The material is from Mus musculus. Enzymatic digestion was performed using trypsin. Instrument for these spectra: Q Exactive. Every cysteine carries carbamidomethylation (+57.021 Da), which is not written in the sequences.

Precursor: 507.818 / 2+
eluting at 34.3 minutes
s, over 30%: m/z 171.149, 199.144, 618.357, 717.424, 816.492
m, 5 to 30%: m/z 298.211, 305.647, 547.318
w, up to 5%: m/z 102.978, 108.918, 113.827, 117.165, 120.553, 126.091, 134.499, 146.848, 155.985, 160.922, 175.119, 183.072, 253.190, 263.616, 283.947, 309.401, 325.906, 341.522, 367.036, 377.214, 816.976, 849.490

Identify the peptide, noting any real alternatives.
VVVVAK(ac)TTR
Confidence: 0.99
Lower-ranked matches: -

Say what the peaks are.
imm(K(ac)-NH3) 126.09, a2 171.15, y1 175.12, b2 199.14, b3 298.21, y3 377.21, y4 547.32, y5 618.36, y6 717.42, y7 816.49

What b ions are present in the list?
b2 and b3.

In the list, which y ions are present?
y1, y3, y4, y5, y6 and y7.

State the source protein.
NAD kinase 2, mitochondrial (Nadk2, Q8C5H8), residues 59 to 67.